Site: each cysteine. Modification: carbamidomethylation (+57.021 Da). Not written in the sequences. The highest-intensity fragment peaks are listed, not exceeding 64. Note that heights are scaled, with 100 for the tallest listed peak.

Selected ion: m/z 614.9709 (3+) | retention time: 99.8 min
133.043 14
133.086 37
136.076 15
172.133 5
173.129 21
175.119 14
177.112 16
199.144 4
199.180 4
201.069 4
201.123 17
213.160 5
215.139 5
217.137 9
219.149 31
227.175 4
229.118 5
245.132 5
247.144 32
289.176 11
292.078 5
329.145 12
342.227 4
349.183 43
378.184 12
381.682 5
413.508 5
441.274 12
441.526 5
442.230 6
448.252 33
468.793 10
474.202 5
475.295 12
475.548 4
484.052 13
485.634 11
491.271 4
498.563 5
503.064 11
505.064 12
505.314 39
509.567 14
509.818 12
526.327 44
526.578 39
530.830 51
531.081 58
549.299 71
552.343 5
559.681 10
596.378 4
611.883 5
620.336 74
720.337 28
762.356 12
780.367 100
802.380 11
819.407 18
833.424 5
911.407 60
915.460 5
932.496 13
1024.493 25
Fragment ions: y(1) = 175.119 | y(3) = 349.183 | y(4) = 448.252 | y(5) = 549.299 | y(6) = 620.336 | y(7) = 780.367 | y(8) = 911.407 | y(9) = 1024.493 | b(2) = 247.144 | b(3) = 378.184 | b(4) = 491.271 | b(6) = 720.337 | b(7) = 819.407 | b(8) = 932.496 | y(7)-H2O = 762.356 | y(7)-H2O^2 = 381.682 | b(7)-NH3 = 802.380 | b(8)-NH3 = 915.460 | a(2) = 219.149 | internal TV-CO = 173.129 | internal TV = 201.123 | internal VL = 213.160 | internal ML-CO = 217.137 | internal ML = 245.132 | internal MC = 292.078 | internal NDV = 329.145 | internal LNDV = 442.230 | internal MLND = 474.202 | imm(C(cam)) = 133.043
First choice: VFMLNDVLMCATVSSR
Reliability: near certain, 99%
Modified residues: only the fixed ones; Mass error: +3.8 ppm; Cleavages seen: 12 of 15; Protein: Rho guanine nucleotide exchange factor 10 (ARHGEF10, O15013); Taxon: Homo sapiens; Measured neutral mass: 1841.891 Da; Order not fixed by the main ion series: V1-F2, N5-D6

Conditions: The sample originates from Homo sapiens. Sample conditions: strain: A549; material: cells; treatment: TNF-alpha; extract: FLAG-TNF receptor complex pull-down, in-gel digestion; method: SILAC labelling; fraction: 2. The proteins underwent trypsin digestion. Frag. method: HCD.